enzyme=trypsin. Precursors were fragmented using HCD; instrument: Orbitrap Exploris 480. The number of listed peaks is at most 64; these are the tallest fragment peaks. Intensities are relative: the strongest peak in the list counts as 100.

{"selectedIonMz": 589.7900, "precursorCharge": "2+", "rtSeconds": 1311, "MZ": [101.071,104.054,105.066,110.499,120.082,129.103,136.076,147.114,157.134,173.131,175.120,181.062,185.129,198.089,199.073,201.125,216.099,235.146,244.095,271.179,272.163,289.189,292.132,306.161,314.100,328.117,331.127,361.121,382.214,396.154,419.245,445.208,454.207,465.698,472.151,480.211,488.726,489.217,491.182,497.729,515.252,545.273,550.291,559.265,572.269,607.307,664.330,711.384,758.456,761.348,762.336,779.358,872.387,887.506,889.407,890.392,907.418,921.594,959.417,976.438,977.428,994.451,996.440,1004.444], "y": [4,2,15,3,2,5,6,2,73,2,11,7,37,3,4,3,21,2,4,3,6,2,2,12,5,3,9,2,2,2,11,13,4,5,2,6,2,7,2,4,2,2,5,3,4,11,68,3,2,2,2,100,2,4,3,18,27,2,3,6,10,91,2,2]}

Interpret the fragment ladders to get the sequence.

The 2+ precursor ion, m/z 589.7900, has neutral mass 1177.565 Da.

Beginning at water plus a proton (19.018), read the y ions from the C-terminus:
y1 175.120: +156.102 = R
y2 306.161: +131.041 = M
y3 419.245: +113.084 = L/I
y4 550.291: +131.046 = M
y5 607.307: +57.016 = G
y6 664.330: +57.023 = G
y7 779.358: +115.028 = D
y8 907.418: +128.060 = Q
y9 994.451: +87.033 = S
Subtracting the last y ion from MH+: 184.12 = a mass that would fit A + L/I

b series (read from the N-terminus; start 1.007, a proton):
b2 185.129: +184.122 = a mass that would fit A + L/I
b3 272.163: +87.034 = S
b5 515.252: +243.089 = a mass that would fit D + Q, or E + N, or G + W
b6 572.269: +57.017 = G

Reading, N- to C-terminus: {184.122}SQDGGMLMR (unresolved stretches are given as masses). L = Leu or Ile.

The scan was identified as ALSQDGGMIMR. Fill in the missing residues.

The gap of 184.122 is AL, calculated 184.121.
Calculated mass 1177.558 Da; observed 1177.565 Da.

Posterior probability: 99%
Identified fragments:
779.36,y7
994.45,y9
157.13,a2
664.33,y6
185.13,b2
907.42,y8
216.10,internal SQ
890.39,y8-17
445.21,y8-18(2+)
306.16,y2
175.12,y1
607.31,y5
419.25,y3
977.43,y9-17
331.13,internal SQD
489.22,y9-17(2+)
976.44,y9-18
272.16,b3
550.29,y4
101.07,imm Q
572.27,b6
497.73,y9(2+)
454.21,y8(2+)
244.10,internal QD
198.09,internal SQ-18
201.13,internal LS
889.41,y8-18
104.05,imm M
545.27,y10-18(2+)
173.13,internal LS-28
761.35,y7-18
382.21,b4-18
762.34,y7-17
515.25,b5
488.73,y9-18(2+)
361.12,internal DGGM